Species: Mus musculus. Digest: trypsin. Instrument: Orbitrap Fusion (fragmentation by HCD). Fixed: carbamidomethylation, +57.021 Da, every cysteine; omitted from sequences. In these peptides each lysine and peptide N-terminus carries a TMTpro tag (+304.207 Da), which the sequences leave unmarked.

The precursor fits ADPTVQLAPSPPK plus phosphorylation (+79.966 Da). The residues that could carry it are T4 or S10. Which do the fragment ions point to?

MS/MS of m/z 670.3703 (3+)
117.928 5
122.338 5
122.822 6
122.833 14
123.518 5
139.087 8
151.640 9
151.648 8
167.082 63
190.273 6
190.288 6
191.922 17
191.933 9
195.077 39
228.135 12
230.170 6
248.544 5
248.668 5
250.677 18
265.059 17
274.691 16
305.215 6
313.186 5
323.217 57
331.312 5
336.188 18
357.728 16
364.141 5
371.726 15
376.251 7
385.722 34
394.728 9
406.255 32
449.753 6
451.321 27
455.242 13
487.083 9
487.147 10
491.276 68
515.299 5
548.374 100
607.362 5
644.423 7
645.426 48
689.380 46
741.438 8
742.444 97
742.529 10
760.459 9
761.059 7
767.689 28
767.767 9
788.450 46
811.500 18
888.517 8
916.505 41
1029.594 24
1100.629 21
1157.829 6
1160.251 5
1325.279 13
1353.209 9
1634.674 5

For b_4 at 689.380, b_5 at 788.450 and b_6 at 916.505, S10 gives a match and placement on T4 gives none. Modification site S10, peptide ADPTVQLAPS[Phospho]PPK.

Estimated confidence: confident
Fragment annotation:
y_2	548.374
b_2	491.276
y_3 2+	323.217
y_3	645.426
b_4	689.380
b_5	788.450
b_6	916.505
y_5-H3PO4 2+	406.255
y_1	451.321
b_7	1029.594
b_8	1100.629
y_5-H3PO4	811.500
internal PS[Phospho]	265.059
y_2 2+	274.691
y_4-H3PO4 2+	357.728
y_5 2+	455.242
internal VQ	228.135
a_5	760.459
a_6	888.517
b_1	376.251
tag ion	305.215
internal QLA	313.186